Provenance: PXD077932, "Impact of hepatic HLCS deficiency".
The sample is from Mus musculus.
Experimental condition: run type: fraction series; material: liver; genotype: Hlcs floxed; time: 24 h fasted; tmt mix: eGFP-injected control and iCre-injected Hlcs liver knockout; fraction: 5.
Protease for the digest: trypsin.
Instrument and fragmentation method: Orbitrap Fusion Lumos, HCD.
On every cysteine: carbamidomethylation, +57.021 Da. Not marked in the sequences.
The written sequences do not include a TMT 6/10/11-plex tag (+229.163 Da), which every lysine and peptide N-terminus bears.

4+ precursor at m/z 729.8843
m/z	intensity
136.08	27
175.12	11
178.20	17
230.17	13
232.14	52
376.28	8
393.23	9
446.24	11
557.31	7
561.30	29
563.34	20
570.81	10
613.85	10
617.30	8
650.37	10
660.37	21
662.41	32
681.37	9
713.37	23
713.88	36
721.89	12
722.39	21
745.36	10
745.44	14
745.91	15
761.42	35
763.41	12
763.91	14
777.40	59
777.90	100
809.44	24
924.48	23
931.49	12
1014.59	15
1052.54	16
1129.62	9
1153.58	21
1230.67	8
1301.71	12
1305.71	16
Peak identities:
y1 +R 175.12
y2 +G 232.14
y5 +TLD 561.30
y6 +V 660.37
y7 +T 761.42
y8 +Y 924.48
y10 +GA 1052.54
y11 +T 1153.58
b1 +Y 393.23
b3 +VA 563.34
b4 +V 662.41
b5 +M(ox) 809.44
b8^2 +PPH 570.81
b11^2 +IGD 713.37
b12^2 +Q 777.40
b5-64 745.44
int PPHIGD 617.30
immonium Y 136.08
tag ion 230.17
b11^2+i 713.88
b12^2+i 777.90
Interpretation: YVAVM(ox)PPHIGDQPLTGAYTVTLDGR (0.99)
Modifications: oxidation on M5; Chemical formula: C128[13C]4H207N32[15N]O39S; Precursor mass error: +0.9 ppm; Explained intensity: 72%; Cleavages seen: 15 of 24; Protein: Flavin reductase (NADPH) (Blvrb, Q923D2); Location: 146-170; Species: Mus musculus; Neutral mass: 2915.508 Da; Stretches of unproven order: V2-A3, P6-H8, I9-D11, P13-L14, G16-A17, T21-D23